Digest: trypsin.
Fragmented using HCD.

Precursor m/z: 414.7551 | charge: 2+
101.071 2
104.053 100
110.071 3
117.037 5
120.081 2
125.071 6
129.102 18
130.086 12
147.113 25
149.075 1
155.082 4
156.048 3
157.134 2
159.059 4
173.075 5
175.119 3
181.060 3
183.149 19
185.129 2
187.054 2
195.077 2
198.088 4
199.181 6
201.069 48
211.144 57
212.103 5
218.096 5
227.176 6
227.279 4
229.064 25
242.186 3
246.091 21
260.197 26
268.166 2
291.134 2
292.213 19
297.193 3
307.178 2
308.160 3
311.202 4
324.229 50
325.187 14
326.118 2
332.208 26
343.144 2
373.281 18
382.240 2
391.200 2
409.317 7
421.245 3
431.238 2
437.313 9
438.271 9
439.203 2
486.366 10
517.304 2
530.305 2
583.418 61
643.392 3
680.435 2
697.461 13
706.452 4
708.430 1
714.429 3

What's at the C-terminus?
Lysine, written K.

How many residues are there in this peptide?
A total of 7 residues.

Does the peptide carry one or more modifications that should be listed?
No, nothing to report.

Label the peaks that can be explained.
ion	m/z
y1	147.113
y2	260.197
y3	373.281
y4	486.366
y5	583.418
y5^2	292.213
y6	697.461
b2	246.091
b3	343.144
y1-H2O	129.102
y1-NH3	130.086
y2-H2O	242.186
y6-NH3	680.435
b2-NH3	229.064
b3-NH3	326.118
b4-NH3	439.203
a2	218.096
internal PL-CO	183.149
internal LI-CO	199.181
internal PL	211.144
internal NP	212.103
internal LI	227.176
internal PLI	324.229
internal NPL	325.187
internal PLII	437.313
internal NPLI	438.271
immonium M	104.053

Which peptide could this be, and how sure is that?
MNPLIIK
Estimated confidence: 99%

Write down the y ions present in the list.
y1, y2, y3, y4, y5 and y6.

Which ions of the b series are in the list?
b2 and b3.

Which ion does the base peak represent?
Identity of m/z 104.053: immonium M - the immonium ion of methionine.